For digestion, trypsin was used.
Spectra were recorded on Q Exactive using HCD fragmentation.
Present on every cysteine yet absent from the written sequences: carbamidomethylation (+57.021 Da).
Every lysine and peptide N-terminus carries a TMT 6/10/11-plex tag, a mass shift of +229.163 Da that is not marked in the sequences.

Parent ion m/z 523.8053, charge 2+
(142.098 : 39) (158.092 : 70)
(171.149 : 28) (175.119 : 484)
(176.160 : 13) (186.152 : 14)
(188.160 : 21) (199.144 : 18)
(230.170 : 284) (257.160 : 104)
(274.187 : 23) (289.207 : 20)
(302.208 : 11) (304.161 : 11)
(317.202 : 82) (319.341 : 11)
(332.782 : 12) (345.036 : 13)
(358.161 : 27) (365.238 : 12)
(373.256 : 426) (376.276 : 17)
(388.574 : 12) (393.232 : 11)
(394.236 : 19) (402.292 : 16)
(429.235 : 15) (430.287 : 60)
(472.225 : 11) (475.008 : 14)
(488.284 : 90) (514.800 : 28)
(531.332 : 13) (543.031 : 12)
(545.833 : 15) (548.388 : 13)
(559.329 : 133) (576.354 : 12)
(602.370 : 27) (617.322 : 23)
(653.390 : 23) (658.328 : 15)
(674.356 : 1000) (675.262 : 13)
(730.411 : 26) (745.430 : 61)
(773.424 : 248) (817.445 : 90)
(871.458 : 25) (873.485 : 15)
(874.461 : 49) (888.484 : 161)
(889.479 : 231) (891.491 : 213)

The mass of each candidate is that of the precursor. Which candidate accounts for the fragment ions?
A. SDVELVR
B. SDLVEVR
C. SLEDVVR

Which one? C, SLEDVVR. Count the b and y ions that match: 5 for A, 5 for B and 11 for C.

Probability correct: 99%
Marked peaks:
y1-NH3 158.092
int(VV-CO) 171.149
y1 175.119
int(VV) 199.144
cleaved tag 230.170
y2-NH3 257.160
y2 274.187
a1 289.207
b1 317.202
int(LED) 358.161
y3 373.256
a2 402.292
b2 430.287
y4 488.284
precursor-H2O++ 514.800
a3 531.332
b3 559.329
y5 617.322
b4 674.356
y6 730.411
a5 745.430
b5 773.424